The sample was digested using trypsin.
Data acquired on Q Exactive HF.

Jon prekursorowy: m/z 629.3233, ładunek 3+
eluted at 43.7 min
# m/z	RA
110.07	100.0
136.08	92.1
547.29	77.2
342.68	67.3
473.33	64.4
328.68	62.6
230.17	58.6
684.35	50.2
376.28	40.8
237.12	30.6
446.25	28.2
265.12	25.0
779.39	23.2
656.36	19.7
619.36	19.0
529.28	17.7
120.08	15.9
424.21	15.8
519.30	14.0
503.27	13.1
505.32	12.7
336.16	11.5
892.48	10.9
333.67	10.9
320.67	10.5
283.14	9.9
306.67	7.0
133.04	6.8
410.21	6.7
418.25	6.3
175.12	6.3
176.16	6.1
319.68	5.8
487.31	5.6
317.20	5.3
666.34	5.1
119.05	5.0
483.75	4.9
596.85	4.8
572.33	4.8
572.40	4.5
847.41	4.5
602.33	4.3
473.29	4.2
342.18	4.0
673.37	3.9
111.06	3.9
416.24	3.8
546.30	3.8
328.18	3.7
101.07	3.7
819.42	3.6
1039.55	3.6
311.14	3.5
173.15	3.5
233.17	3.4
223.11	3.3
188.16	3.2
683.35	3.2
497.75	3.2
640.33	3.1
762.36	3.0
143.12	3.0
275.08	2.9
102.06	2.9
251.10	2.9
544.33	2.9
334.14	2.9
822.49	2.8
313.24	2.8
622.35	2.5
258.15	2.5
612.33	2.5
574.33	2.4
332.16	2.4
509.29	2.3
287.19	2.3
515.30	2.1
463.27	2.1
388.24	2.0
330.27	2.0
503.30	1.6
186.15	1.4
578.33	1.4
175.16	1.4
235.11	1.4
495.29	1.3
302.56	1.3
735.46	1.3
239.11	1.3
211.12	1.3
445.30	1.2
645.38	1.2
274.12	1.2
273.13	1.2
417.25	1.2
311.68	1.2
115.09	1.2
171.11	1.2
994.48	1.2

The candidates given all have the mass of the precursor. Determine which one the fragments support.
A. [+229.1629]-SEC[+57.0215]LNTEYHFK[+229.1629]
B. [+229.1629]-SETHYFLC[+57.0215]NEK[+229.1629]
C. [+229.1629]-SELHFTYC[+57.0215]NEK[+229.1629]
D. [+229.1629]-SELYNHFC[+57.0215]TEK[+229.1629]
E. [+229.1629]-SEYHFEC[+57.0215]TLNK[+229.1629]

B, namely [+229.1629]-SETHYFLC[+57.0215]NEK[+229.1629]. Matched ions (b and y): 3 for A, 15 for B, 6 for C, 4 for D and 3 for E.

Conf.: firm
Peaks accounted for:
- 102.06: imm(E)
- 110.07: imm(H)
- 120.08: imm(F)
- 133.04: imm(C(cam))
- 136.08: imm(Y)
- 211.12: int TH-CO
- 230.17: whole tag
- 239.11: int TH
- 274.12: int LC[+57.0215]
- 275.08: int C[+57.0215]N
- 283.14: int YF-CO
- 311.14: int YF
- 317.20: b1
- 333.67: b4-H2O^2
- 342.68: b4^2
- 376.28: y1
- 418.25: a2
- 424.21: b5^2
- 446.25: b2
- 487.31: y2-H2O
- 497.75: b6^2
- 505.32: y2
- 519.30: a3
- 529.28: b3-H2O
- 547.29: b3
- 602.33: y3-NH3
- 619.36: y3
- 656.36: a4
- 666.34: b4-H2O
- 684.35: b4
- 762.36: y4-NH3
- 779.39: y4
- 819.42: a5
- 847.41: b5
- 892.48: y5
- 994.48: b6
- 1039.55: y6